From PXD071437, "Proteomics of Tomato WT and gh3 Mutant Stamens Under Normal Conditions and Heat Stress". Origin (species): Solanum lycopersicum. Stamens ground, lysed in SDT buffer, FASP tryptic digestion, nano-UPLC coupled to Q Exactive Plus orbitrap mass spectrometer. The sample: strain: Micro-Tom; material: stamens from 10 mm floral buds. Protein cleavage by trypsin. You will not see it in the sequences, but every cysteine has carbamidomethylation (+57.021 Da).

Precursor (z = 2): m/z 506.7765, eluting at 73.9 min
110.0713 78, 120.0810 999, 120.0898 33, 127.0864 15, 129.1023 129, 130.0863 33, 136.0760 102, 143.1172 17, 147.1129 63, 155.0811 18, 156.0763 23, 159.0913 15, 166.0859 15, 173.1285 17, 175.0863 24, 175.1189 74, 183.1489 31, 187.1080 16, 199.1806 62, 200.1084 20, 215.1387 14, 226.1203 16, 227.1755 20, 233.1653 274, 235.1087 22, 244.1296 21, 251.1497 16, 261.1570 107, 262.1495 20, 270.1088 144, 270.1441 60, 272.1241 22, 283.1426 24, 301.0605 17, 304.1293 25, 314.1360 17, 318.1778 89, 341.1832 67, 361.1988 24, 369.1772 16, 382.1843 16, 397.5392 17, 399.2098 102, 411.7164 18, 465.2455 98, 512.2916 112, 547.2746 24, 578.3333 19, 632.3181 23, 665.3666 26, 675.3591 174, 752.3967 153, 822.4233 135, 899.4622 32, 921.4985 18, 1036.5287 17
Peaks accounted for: 120.0810 [imm F], 129.1023 [y1-H2O], 130.0863 [y1-NH3], 147.1129 [y1], 233.1653 [a2], 235.1087 [int. FS], 244.1296 [y2-NH3], 261.1570 [b2], 318.1778 [y3], 465.2455 [y4], 578.3333 [y5], 665.3666 [y6], 752.3967 [b7], 899.4622 [y8]
Interpretation: LFSSLFGNK
Estimated confidence: 0.99
Molecular formula: C48H73N11O13
Monoisotopic mass: 1011.5389 Da
Mass error: -0.5 ppm
Backbone bonds with an ion: 8 of 8
Protein match: ADP-ribosylation factor 1 (LOC101266344, A0A3Q7H6L5)
Protein's organism: Solanum lycopersicum
Order not shown by the fragments: none